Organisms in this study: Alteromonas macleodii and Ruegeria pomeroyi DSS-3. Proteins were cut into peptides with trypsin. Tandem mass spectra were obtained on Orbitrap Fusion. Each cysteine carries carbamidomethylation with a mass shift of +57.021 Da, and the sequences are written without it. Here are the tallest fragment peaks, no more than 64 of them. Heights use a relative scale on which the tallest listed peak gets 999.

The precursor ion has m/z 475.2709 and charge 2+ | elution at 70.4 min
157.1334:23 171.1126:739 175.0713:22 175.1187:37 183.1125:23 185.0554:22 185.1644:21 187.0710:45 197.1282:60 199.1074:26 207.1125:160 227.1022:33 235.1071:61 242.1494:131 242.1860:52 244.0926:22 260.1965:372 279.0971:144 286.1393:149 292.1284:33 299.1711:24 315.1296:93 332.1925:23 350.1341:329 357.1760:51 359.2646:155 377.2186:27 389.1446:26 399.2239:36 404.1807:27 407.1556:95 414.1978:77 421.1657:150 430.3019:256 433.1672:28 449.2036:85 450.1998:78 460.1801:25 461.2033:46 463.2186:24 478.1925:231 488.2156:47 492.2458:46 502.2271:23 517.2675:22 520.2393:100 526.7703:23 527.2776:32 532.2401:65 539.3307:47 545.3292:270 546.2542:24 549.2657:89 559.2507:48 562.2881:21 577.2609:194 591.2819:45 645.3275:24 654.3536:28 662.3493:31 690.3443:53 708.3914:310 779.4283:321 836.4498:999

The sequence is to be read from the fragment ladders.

Taking the precursor at m/z 475.2709 with its charge of 2+, we get a neutral mass of 948.527 Da.

Here is the y series, read from the C-terminus and starting from water plus a proton (19.018):
y2 260.1965: +241.1787 = possibly K + L/I
y3 359.2646: +99.0681 = V
y4 430.3019: +71.0373 = A
y5 545.3292: +115.0273 = D
y6 708.3914: +163.0622 = Y
y7 779.4283: +71.0369 = A
y8 836.4498: +57.0215 = G
Last y ion to whole peptide (MH+): 113.08 = L/I

b ladder from the N-terminus, baseline proton = 1.007:
b2 171.1126: +170.1053 = possibly A + V, or G + L/I
b3 242.1494: +71.0368 = A
b5 520.2393: +278.0899 = possibly D + Y, or F + M, or M + M(+15.99)
b6 591.2819: +71.0426 = A
b7 690.3443: +99.0624 = V
Last b ion to whole peptide (MH+, less water): 241.18 = possibly K + L/I

From these steps alone: LGAYDAV<241.1787>. I and L are not distinguished.

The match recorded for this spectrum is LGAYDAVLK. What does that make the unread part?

241.1787: LK, 241.179 by calculation
The peptide's calculated mass is 948.528 Da.

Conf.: 99%
Peak assignments:
836.4498,y8+
171.1126,b2+
260.1965,y2+
350.1341,int(AYD)
779.4283,y7+
708.3914,y6+
545.3292,y5+
430.3019,y4+
207.1125,int(AY-CO)
359.2646,y3+
286.1393,int(DAV)
279.0971,int(YD)
242.1494,b3+
520.2393,b5+
407.1556,int(GAYD)
449.2036,int(YDAV)
235.1071,int(AY)
690.3443,b7+
242.1860,y2-H2O+
492.2458,a5+
591.2819,b6+
187.0710,int(DA)
399.2239,int(DAVL)
292.1284,int(GAY)
662.3493,a7+
502.2271,b5-H2O+